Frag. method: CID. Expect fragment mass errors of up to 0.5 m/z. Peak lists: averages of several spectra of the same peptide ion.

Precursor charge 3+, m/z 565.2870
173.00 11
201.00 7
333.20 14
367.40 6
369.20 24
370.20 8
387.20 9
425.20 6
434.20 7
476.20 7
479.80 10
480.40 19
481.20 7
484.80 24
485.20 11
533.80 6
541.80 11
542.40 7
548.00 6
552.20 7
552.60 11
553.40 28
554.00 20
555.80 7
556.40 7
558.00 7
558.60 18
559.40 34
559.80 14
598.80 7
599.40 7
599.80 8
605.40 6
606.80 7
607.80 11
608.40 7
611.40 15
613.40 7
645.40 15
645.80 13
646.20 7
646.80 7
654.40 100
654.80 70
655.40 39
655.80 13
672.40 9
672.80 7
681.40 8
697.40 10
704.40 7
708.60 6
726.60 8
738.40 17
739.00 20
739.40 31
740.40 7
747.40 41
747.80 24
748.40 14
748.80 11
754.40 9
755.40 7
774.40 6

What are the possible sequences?
1. SLSVPELTQQMFDAK, high

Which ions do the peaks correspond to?
y3 at 333.20, b4-H2O at 369.20, b4-H2O M+1 at 370.20, b4 at 387.20, y4 at 480.40, y4 M+1 at 481.20, y8++ at 484.80, b10++ at 542.40, p-H2O+++ at 559.40, b11++ at 607.80, y5 at 611.40, b6 at 613.40, y11++ at 654.40, b12-H2O++ at 672.40, b12++ at 681.40, b7 at 726.60, y6 at 739.40, y6 M+1 at 740.40, y13++ at 747.40, b14++ at 774.40